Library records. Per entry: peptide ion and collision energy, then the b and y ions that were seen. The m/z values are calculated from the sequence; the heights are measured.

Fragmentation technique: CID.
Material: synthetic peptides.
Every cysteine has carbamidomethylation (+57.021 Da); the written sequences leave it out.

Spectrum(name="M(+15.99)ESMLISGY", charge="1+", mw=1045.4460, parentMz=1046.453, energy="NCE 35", peak_list={326.135: (2, "y3"), 364.117: (8, "b3"), 439.219: (4, "y4"), 495.158: (7, "b4"), 552.303: (8, "y5"), 608.242: (45, "b5"), 683.343: (7, "y6"), 721.326: (100, "b6"), 770.375: (8, "y7"), 808.358: (45, "b7"), 865.379: (41, "b8"), 899.418: (1, "y8")})

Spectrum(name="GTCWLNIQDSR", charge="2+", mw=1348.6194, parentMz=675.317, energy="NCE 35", peak_list={262.151: (18, "y2"), 319.107: (11, "b3"), 366.685: (1, "y6^2"), 377.178: (24, "y3"), 423.227: (1, "y7^2"), 505.186: (71, "b4"), 505.237: (71, "y4"), 516.267: (8, "y8^2"), 596.282: (49, "y9^2"), 618.270: (67, "b5"), 618.321: (67, "y5"), 646.806: (44, "y10^2"), 732.313: (100, "b6"), 732.363: (100, "y6"), 845.397: (66, "b7"), 845.448: (66, "y7"), 973.456: (12, "b8"), 1031.527: (32, "y8"), 1088.483: (12, "b9"), 1175.515: (5, "b10"), 1191.557: (4, "y9")})

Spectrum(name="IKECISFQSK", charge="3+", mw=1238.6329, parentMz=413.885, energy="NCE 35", peak_list={147.113: (1, "y1"), 181.605: (1, "y3^2"), 186.118: (1, "b3^2"), 234.145: (4, "y2"), 242.186: (4, "b2"), 255.140: (5, "y4^2"), 266.133: (3, "b4^2"), 298.656: (20, "y5^2"), 322.675: (28, "b5^2"), 355.198: (3, "y6^2"), 362.203: (12, "y3"), 366.191: (10, "b6^2"), 371.229: (1, "b3"), 435.213: (1, "y7^2"), 439.726: (1, "b7^2"), 499.734: (7, "y8^2"), 503.755: (4, "b8^2"), 509.272: (51, "y4"), 531.260: (24, "b4"), 547.271: (1, "b9^2"), 563.782: (57, "y9^2"), 596.304: (100, "y5"), 644.344: (13, "b5"), 709.388: (2, "y6"), 731.376: (3, "b6"), 878.444: (1, "b7"), 998.461: (1, "y8")})

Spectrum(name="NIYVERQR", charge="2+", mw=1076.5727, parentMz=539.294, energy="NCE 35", peak_list={175.119: (22, "y1"), 228.134: (34, "b2"), 294.664: (3, "y4^2"), 303.178: (42, "y2"), 344.198: (7, "y5^2"), 388.208: (1, "b6^2"), 391.198: (65, "b3"), 425.730: (61, "y6^2"), 452.238: (3, "b7^2"), 459.279: (100, "y3"), 482.272: (27, "y7^2"), 490.266: (20, "b4"), 588.321: (19, "y4"), 619.309: (16, "b5"), 687.390: (25, "y5"), 775.410: (29, "b6"), 850.453: (35, "y6"), 903.468: (42, "b7"), 963.537: (1, "y7")})

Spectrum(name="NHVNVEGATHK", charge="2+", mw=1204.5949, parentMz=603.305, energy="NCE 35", peak_list={252.109: (66, "b2"), 257.143: (3, "y5^2"), 284.172: (6, "y2"), 347.169: (2, "b6^2"), 351.178: (46, "b3"), 371.198: (4, "y7^2"), 375.680: (1, "b7^2"), 385.219: (11, "y3"), 411.199: (6, "b8^2"), 428.220: (2, "y8^2"), 456.257: (8, "y4"), 465.220: (11, "b4"), 477.754: (3, "y9^2"), 513.278: (36, "y5"), 530.252: (26, "b10^2"), 546.283: (40, "y10^2"), 564.289: (26, "b5"), 642.321: (23, "y6"), 693.331: (20, "b6"), 741.389: (21, "y7"), 750.353: (6, "b7"), 821.390: (9, "b8"), 855.432: (91, "y8"), 922.438: (9, "b9"), 954.500: (100, "y9"), 1059.497: (11, "b10"), 1091.559: (1, "y10")})

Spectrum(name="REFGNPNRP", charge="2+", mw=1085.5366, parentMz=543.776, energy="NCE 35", peak_list={242.137: (1, "y4^2"), 272.172: (2, "y2"), 286.151: (8, "b2"), 351.172: (16, "b6^2"), 465.725: (46, "y8^2"), 483.267: (17, "y4"), 486.244: (100, "b8^2"), 490.241: (3, "b4"), 604.284: (67, "b5"), 654.332: (8, "y6"), 701.337: (4, "b6"), 801.400: (25, "y7"), 815.379: (12, "b7"), 930.443: (24, "y8"), 971.481: (3, "b8")})

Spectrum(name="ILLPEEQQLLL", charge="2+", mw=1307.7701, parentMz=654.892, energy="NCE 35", peak_list={227.175: (24, "b2"), 245.186: (13, "y2"), 340.259: (38, "b3"), 358.270: (3, "y3"), 437.312: (1, "b4"), 486.329: (8, "y4"), 566.355: (11, "b5"), 614.387: (10, "y5"), 695.397: (11, "b6"), 743.430: (5, "y6"), 823.456: (9, "b7"), 951.515: (29, "b8"), 969.525: (98, "y8"), 1064.599: (100, "b9"), 1082.609: (2, "y9"), 1177.683: (11, "b10"), 1195.693: (1, "y10")})

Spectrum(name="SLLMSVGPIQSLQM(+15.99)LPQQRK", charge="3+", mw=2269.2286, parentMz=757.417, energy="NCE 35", peak_list={216.140: (1, "y3^2"), 303.214: (1, "y2"), 314.207: (7, "b3"), 328.696: (1, "y5^2"), 385.238: (1, "y6^2"), 431.272: (1, "y3"), 445.248: (3, "b4"), 458.755: (1, "y7^2"), 532.280: (3, "b5"), 559.331: (1, "y4"), 579.327: (1, "y9^2"), 622.843: (1, "y10^2"), 631.348: (10, "b6"), 656.384: (1, "y5"), 686.872: (2, "y11^2"), 688.370: (3, "b7"), 743.414: (2, "y12^2"), 769.468: (1, "y6"), 785.423: (1, "b8"), 791.940: (23, "y13^2"), 820.451: (100, "y14^2"), 869.985: (24, "y15^2"), 898.507: (1, "b9"), 913.501: (57, "y16^2"), 916.503: (1, "y7"), 979.022: (40, "y17^2"), 1026.565: (3, "b10"), 1035.564: (17, "y18^2"), 1044.562: (1, "y8"), 1062.569: (1, "b19^2"), 1092.106: (1, "y19^2"), 1113.597: (1, "b11"), 1244.678: (1, "y10"), 1485.821: (1, "y12"), 1614.859: (1, "b15")})